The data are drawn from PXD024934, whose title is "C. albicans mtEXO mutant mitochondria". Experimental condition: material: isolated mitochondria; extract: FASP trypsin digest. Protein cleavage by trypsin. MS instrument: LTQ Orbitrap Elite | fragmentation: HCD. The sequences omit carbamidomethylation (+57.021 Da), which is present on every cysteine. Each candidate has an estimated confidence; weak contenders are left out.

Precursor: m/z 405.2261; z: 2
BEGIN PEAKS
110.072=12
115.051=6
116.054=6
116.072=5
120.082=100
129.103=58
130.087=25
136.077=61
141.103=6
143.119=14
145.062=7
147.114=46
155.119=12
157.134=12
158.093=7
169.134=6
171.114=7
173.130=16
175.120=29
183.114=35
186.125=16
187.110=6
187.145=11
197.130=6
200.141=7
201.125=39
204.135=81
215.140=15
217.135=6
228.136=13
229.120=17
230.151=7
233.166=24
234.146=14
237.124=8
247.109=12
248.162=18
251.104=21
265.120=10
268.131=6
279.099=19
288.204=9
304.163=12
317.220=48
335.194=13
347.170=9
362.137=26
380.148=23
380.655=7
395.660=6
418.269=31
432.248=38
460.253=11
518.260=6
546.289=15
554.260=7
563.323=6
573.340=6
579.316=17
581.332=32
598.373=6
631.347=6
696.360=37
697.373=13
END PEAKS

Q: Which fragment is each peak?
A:
- 147.11: y(1) +K
- 204.14: y(2) +G
- 317.22: y(3) +L
- 418.27: y(4) +T
- 581.33: y(5) +Y
- 696.36: y(6) +D
- 229.12: b(2) +LD
- 129.10: y(1)-H2O
- 130.09: y(1)-NH3
- 186.13: y(2)-H2O
- 187.11: y(2)-NH3
- 563.32: y(5)-H2O
- 201.13: a(2)
- 362.14: DYT-H2O internal
- 380.15: DYT internal
- 136.08: immonium Y

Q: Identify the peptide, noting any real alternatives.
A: LDYTLGK, 0.99

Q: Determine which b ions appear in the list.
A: b2.